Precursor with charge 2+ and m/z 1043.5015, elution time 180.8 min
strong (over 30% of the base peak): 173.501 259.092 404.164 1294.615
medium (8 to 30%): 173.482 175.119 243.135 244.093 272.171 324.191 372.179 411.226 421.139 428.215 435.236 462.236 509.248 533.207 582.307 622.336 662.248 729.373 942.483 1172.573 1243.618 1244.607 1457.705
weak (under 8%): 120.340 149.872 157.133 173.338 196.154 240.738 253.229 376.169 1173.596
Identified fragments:
y1 175.119
y2 272.171
b3 324.191
b4 411.226
SSMD internal 421.139
y3 435.236
TNVF internal 462.236
y4 582.307
y5 729.373
y7 942.483
y9 1172.573
y10 1243.618
y12 1457.705
Candidate: [-17.0265]-QLVSSMDVAETNVFFYPR - 0.99
Mods: cyclisation to pyroglutamate on the N-terminus | Chemical formula: C95H140N22O29S | Cleavages seen: 11 of 17 | Protein match: SEC24 homolog C, COPII coat complex component (Sec24c, G3X972)

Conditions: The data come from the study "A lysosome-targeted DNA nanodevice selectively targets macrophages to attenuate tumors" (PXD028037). Sample from Mus musculus. Digestion enzyme: trypsin. Acquired on Orbitrap Fusion Lumos with HCD.